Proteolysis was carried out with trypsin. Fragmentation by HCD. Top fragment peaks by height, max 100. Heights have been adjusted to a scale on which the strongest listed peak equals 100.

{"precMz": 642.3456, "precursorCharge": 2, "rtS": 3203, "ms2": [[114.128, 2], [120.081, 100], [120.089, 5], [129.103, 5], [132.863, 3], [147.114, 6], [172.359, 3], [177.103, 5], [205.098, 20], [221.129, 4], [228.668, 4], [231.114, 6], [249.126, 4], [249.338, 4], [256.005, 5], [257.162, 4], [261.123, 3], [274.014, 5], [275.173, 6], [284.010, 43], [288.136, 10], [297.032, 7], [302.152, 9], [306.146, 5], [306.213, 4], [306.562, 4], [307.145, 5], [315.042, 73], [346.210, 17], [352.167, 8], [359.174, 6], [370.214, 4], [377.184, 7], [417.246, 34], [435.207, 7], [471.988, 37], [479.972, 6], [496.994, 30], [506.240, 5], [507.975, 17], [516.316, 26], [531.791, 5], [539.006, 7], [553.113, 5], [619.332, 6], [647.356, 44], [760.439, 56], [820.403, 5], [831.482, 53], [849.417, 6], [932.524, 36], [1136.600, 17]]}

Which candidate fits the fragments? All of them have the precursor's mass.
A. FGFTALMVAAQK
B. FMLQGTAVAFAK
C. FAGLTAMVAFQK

A, which is FGFTALMVAAQK. Matches among the b and y ions: 11 for A, 2 for B and 3 for C.

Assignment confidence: confident
Assigned peaks: 120.081 (immonium F), 760.439 (y7), 831.482 (y8), 647.356 (y6), 932.524 (y9), 417.246 (y4), 516.316 (y5), 205.098 (b2), 346.210 (y3), 288.136 (internal GFT-H2O), 302.152 (internal MVA), 352.167 (b3), 435.207 (b4-H2O), 377.184 (internal GFTA), 275.173 (y2), 231.114 (internal FT-H2O), 619.332 (b6-H2O), 147.114 (y1), 129.103 (y1-H2O), 531.791 (y10-NH3(2+)), 506.240 (b5-H2O), 306.146 (internal GFT), 177.103 (a2), 249.126 (internal FT), 257.162 (y2-H2O), 221.129 (internal FT-CO)